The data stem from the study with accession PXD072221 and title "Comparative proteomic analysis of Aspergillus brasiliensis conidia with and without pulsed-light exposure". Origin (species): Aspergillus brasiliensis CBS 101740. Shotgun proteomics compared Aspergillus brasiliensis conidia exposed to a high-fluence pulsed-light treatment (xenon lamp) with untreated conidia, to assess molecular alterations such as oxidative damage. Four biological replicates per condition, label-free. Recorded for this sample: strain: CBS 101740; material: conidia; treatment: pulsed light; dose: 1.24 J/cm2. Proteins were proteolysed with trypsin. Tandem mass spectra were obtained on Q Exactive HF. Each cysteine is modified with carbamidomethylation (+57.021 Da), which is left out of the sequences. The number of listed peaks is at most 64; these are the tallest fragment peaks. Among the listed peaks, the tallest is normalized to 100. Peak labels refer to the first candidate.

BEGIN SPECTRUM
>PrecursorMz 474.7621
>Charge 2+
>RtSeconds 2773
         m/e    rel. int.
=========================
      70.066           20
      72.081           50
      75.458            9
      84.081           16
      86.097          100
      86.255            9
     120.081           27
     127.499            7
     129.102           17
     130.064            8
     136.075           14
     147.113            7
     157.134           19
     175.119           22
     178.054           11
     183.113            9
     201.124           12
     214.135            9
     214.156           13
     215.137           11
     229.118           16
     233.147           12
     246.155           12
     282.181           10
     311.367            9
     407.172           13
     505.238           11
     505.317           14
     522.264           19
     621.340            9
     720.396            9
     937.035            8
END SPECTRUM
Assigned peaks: [(72.081, "immonium V"), (86.097, "immonium L/I"), (120.081, "immonium F"), (175.119, "y1"), (201.124, "a2"), (229.118, "b2"), (246.155, "y2"), (505.238, "y4-NH3"), (522.264, "y4"), (621.340, "y5"), (720.396, "y6")]
Best hit: IDVVFEAR (very high)
Calculated mass: 947.5076 Da; Matched intensity: 54%; Cleavages seen: 5 of 7; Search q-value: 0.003; Protein match: Protein HIR (ASPBRDRAFT_29139, A0A1L9UQS8); Precursor neutral mass: 947.510 Da; Order not fixed by the main ion series: I1-D2, F5-E6